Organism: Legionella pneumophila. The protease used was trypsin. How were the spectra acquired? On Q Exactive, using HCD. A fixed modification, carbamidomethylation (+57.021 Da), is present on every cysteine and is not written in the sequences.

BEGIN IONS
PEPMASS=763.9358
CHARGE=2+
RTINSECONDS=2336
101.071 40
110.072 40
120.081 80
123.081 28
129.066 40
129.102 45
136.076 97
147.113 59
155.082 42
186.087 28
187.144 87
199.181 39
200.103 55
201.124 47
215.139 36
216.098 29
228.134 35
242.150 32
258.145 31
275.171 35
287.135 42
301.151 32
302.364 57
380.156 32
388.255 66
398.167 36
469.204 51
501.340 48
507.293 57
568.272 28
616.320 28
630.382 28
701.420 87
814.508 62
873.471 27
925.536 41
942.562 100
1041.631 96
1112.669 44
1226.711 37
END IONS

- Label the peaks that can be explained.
  a2 101.071; b2 129.066; y1-H2O 129.102; y1 147.113; NA internal 186.087; b3 200.103; TN internal 216.098; VQ internal 228.134; QI internal 242.150; y2-NH3 258.145; y2 275.171; ATN internal 287.135; b4 301.151; y3 388.255; b5-NH3 398.167; b6-NH3 469.204; y4 501.340; b7-NH3 568.272; y5 630.382; y6 701.420; y7 814.508; y8-NH3 925.536; y8 942.562; y9 1041.631; y10 1112.669; y11 1226.711

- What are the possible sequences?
  GAATNAVQIAEILQK
Confidence: 90%

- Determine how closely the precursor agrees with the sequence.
  The calculated m/z equals 763.9305; accordingly, the error equals +7.0 ppm.

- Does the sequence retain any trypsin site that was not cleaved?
  Count: 0.